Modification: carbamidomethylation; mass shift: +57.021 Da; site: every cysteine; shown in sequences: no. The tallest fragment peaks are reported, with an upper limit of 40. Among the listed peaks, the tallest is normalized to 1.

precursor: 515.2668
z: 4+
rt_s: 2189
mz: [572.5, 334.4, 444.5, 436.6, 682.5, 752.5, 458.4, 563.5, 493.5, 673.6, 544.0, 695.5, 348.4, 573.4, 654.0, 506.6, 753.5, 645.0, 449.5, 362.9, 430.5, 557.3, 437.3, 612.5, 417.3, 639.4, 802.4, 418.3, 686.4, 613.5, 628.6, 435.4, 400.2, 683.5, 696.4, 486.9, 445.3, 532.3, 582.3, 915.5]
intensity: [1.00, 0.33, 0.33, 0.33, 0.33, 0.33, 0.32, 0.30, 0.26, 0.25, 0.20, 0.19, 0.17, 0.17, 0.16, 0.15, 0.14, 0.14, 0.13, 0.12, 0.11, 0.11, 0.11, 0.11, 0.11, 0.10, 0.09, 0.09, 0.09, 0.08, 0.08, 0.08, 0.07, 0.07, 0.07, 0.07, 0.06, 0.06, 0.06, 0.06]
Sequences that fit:
#1 ILHAPYGYGTLSVESGTHR: very high
Formula: C92H140N26O28; Error: +2.5 ppm; Share of listed intensity explained: 69%; Cleavages seen: 9 of 18; From protein: Peptide chain release factor 2 (prfB, A0A9X5LTY6); Position in protein: 194-212; Organism: Cutibacterium granulosum; Observed mass: 2057.038 Da; Peptide ends: one end was not made by the enzyme; Order not shown by the fragments: I1-A4, L11-V13, S15-R19
Identified fragments: 557.3: y5+, 686.4: y6+, 493.5: y9++, 544.0: y10++, 572.5: y11++, 654.0: y12++, 436.6: y12+++, 682.5: y13++, 435.4: b4+, 532.3: b5+, 695.5: b6+, 348.4: b6++, 752.5: b7+, 915.5: b8+, 458.4: b8++, 486.9: b9++, 563.5: y11-H2O++, 645.0: y12-H2O++, 673.6: y13-H2O++, 417.3: b4-H2O+, 628.6: b12-H2O++, 696.4: b6+ M+1, 753.5: b7+ M+1

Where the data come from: The sample was obtained from Cutibacterium granulosum DSM 20700. Proteins were digested with trypsin. The mass spectrometer used was Orbitrap Fusion Lumos, with CID as the fragmentation method. Fragment m/z values are accurate only to about 0.5.